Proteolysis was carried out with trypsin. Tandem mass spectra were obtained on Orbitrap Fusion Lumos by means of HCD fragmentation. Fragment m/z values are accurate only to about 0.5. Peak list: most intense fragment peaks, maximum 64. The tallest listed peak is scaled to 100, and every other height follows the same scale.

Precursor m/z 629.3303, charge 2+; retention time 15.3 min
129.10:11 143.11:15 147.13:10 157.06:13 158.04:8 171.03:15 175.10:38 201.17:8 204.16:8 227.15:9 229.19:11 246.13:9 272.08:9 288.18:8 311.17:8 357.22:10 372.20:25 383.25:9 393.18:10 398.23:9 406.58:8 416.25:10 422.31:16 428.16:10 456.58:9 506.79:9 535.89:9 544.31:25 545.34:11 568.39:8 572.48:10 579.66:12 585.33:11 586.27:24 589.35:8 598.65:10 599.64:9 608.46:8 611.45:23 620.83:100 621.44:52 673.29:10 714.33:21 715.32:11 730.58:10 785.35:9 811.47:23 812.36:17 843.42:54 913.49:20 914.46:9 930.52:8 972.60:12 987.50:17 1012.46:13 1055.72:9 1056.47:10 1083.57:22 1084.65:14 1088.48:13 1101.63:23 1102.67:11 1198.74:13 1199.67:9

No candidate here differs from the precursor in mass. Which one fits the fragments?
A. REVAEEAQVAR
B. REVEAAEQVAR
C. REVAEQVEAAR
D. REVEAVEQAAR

Option A: REVAEEAQVAR. Ion types: b and y; matched: 16 for A, 12 for B, 14 for C and 9 for D.

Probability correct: 99%
Annotated peaks: y1 at 175.10 | y5 at 544.31 | y10 at 1101.63 | b10 at 1083.57 | b6 at 714.33 | b8 at 913.49 | b10 M+1 at 1084.65 | b9 at 1012.46 | y1-H2O at 157.06 | y9 at 972.60 | b6 M+1 at 715.32 | y10 M+1 at 1102.67 | a1 at 129.10 | y5 M+1 at 545.34 | b5 at 585.33 | a3 at 357.22 | y6 at 673.29 | b7 at 785.35 | b8 M+1 at 914.46 | y2 at 246.13 | b5-NH3 at 568.39